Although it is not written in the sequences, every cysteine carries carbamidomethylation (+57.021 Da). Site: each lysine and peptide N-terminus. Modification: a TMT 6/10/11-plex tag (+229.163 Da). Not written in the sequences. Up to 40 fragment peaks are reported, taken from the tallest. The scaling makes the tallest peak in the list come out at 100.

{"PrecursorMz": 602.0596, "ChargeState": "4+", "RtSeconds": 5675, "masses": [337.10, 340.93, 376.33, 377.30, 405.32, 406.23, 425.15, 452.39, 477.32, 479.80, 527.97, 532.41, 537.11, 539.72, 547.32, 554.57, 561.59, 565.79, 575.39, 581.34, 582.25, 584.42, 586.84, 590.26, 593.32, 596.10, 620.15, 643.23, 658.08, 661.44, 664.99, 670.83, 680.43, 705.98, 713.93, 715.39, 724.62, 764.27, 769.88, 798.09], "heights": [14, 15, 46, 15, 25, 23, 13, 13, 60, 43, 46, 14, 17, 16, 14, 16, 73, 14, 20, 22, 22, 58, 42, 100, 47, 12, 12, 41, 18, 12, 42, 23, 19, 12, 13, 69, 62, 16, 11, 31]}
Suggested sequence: HTLVMFYAPWCPHCK
Assignment confidence: very likely
PTMs: only the fixed ones
Chemical formula: C106[13C]8H167N25[15N]2O24S3
Theoretical neutral mass: 2404.2049 Da
Intensity explained: 32%
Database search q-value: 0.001
Protein match: Protein disulfide-isomerase A5 (PDIA5, Q14554)
Location: 416-430
Species: Homo sapiens
Measured neutral mass: 2404.209 Da
Order not fixed by the main ion series: H1-L3, A8-C14
Peak annotations:
  376.33 y1
  643.23 y8++
  724.62 y9++
  798.09 y10++
  532.41 y10+++
  581.34 b3
  680.43 b4
  340.93 b4++
  479.80 b6++
  561.59 b7++
  377.30 y1 M+1

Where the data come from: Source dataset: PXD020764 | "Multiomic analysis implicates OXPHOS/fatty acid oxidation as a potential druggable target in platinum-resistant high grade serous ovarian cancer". Species sampled: Homo sapiens. Sample details: material: cells; health: high grade serous ovarian cancer; extract: acetyl-lysine peptide enrichment (acetylome); multiplexed conditions: cell line pairs (platinum-sensitive and resistant), carboplatin 8 h, 24 h or vehicle, plus bridge channel. The protease here was trypsin. Precursors were fragmented using CID; instrument: Orbitrap Fusion. The fragment scans are low resolution (about ±0.5 m/z).